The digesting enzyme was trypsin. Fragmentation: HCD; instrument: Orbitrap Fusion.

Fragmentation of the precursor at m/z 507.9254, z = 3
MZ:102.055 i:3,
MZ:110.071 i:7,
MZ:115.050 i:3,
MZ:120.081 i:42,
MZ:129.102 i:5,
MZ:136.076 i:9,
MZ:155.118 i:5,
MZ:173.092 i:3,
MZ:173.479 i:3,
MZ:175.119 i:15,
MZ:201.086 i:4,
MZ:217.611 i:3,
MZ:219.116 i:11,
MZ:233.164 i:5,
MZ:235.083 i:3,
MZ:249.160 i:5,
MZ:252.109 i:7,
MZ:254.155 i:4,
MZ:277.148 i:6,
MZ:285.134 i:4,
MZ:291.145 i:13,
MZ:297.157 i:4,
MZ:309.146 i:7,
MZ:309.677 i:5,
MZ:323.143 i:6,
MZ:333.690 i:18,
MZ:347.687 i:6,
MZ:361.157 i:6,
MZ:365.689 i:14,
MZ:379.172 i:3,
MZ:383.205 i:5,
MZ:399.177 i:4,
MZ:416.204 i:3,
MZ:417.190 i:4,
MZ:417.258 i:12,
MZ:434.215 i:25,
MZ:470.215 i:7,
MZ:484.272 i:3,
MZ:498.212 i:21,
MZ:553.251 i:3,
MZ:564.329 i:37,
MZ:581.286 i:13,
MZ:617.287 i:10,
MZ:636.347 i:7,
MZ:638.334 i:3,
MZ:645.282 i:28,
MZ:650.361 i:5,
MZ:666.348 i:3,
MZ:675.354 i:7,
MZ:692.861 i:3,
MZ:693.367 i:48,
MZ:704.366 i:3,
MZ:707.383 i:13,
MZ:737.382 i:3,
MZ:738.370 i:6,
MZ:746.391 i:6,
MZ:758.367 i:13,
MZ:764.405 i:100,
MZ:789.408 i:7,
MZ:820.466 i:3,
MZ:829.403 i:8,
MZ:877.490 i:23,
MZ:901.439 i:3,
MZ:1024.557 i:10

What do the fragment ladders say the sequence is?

For precursor m/z 507.9254 and charge 3+: neutral mass 1520.754 Da.

y series, read from the C-terminus, starting from water plus a proton (19.018):
y1 175.119: +156.101 = R
y? 417.258: +242.139 = a gap consistent with E + L/I, or K + N
y? 564.329: +147.071 = F
y? 693.367: +129.038 = E
y? 764.405: +71.038 = A
y? 877.490: +113.085 = L/I
y? 1024.557: +147.067 = F
Beyond the last y ion, up to the whole peptide (MH+): 497.20 = residues left unassigned

Series: b; read from: N-terminus; start: a proton (1.007):
b? 361.157: +360.150 = residues left unassigned
b? 498.212: +137.055 = H
b? 645.282: +147.070 = F
b? 758.367: +113.085 = L/I
b? 829.403: +71.036 = A

The steps fix [360.150 Da]HFLAEF[242.139 Da]R, where a mass stands for residues that they leave open. L is written for L/I.

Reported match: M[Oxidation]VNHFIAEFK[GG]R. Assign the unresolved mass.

The gap of 360.150 is M[Oxidation]VN, calculated 360.147.
The gap of 242.139 is K[GG], calculated 242.138.
Its calculated mass is 1520.756 Da, and the precursor gives 1520.754.

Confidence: 99%
Fragment assignments: 102.055 imm(E), 110.071 imm(H), 120.081 imm(F), 173.092 internal AE-CO, 175.119 y1, 201.086 internal AE, 219.116 a2, 252.109 internal NH, 285.134 internal HF, 297.157 b3-CH4SO, 323.143 b5++, 361.157 b3, 399.177 internal NHF, 417.258 y2, 434.215 b4-CH4SO, 470.215 a4, 498.212 b4, 564.329 y3, 581.286 b5-CH4SO, 617.287 a5, 638.334 y9++, 645.282 b5, 675.354 y4-H2O, 693.367 y4, 746.391 y5-H2O, 758.367 b6, 764.405 y5, 829.403 b7, 877.490 y6, 1024.557 y7